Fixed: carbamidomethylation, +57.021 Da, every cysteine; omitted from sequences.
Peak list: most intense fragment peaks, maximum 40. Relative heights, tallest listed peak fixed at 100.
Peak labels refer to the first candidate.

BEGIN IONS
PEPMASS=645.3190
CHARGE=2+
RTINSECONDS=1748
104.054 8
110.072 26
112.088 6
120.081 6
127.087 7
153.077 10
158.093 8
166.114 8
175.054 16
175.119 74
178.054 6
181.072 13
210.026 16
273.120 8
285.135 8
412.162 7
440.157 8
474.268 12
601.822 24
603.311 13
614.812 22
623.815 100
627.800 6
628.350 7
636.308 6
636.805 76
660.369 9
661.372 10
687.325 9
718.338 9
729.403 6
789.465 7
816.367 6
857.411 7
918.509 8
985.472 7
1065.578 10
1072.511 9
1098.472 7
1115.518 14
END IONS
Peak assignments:
m/z 104.05: M immonium
m/z 112.09: R-NH3 immonium
m/z 158.09: y1-NH3
m/z 175.05: b1
m/z 175.12: y1
m/z 273.12: y2-NH3
m/z 474.27: y4
m/z 603.31: y5
m/z 636.31: p-H2O 2+
m/z 636.81: p-NH3 2+
m/z 687.33: b5
m/z 718.34: y6
m/z 816.37: b6
m/z 857.41: y7-NH3
m/z 985.47: y8-NH3
m/z 1115.52: b9
Peptide matches: {"[Carbamyl]-MLQRDEALDR": "90%"}
Molecular formula: C51H88N18O19S; Monoisotopic mass: 1288.6194 Da; Mass error: +3.1 ppm; Cleavages seen: 5 of 9; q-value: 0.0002; Neutral mass: 1288.623 Da

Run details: The sample was obtained from Candidatus Nitrospira inopinata. Peptides were generated by digestion with trypsin. For these measurements the instrument was Q Exactive HF and fragmentation was done by HCD.